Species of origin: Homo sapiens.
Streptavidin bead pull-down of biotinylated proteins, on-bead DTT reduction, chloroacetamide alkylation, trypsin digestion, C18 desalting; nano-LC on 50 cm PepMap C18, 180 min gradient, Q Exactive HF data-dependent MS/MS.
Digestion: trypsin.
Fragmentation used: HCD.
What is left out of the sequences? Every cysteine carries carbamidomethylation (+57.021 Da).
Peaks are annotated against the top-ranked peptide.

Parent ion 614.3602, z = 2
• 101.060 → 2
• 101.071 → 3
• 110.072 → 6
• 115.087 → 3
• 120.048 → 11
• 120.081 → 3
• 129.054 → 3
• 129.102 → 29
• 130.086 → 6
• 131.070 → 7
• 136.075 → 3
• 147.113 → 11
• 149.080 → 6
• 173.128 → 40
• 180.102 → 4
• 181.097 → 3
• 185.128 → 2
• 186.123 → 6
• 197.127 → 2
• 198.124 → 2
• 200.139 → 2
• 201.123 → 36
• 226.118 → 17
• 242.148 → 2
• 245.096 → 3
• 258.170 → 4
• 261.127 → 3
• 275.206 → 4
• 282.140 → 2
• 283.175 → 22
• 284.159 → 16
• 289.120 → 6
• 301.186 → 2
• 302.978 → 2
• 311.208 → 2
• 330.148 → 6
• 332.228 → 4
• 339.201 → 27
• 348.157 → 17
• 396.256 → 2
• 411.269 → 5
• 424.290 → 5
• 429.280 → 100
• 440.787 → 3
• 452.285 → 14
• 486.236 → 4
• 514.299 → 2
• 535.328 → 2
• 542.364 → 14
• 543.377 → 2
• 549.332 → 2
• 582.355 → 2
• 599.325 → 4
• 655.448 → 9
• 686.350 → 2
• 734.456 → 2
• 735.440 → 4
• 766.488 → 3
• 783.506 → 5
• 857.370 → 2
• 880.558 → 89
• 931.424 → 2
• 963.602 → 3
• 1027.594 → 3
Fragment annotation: 147.11 (y1); 275.21 (y2); 332.23 (y3); 429.28 (y4); 542.36 (y5); 655.45 (y6); 783.51 (y7); 880.56 (y8); 440.79 (y8^2+); 1027.59 (y9); 514.30 (y9^2+); 201.12 (b2); 348.16 (b3); 686.35 (b6); 129.10 (y1-H2O); 130.09 (y1-NH3); 411.27 (y4-H2O); 963.60 (y9-CH4SO); 284.16 (b3-CH4SO); 330.15 (b3-H2O); 735.44 (b7-CH4SO); 173.13 (a2); 582.36 (prec-CH4SO^2+); 186.12 (int GK); 198.12 (int PQ-CO); 226.12 (int PQ); 242.15 (int QI); 245.10 (int M[Oxidation]P); 261.13 (int LM[Oxidation]); 283.18 (int PGK); 339.20 (int PQI); 396.26 (int IPGK); 452.29 (int PQII); 486.24 (int LM[Oxidation]PQ); 101.07 (immonium Q)
Likeliest peptide: SLM[Oxidation]PQIIPGKK (0.99)
PTMs: oxidation on M3
Chemical formula: C55H98N14O15S
Theoretical neutral mass: 1226.7057 Da
Precursor mass error: +0.1 ppm
Matched intensity: 84%
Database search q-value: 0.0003
Organism: Homo sapiens
Precursor neutral mass: 1226.706 Da
Residues whose order the peaks leave open: S1-L2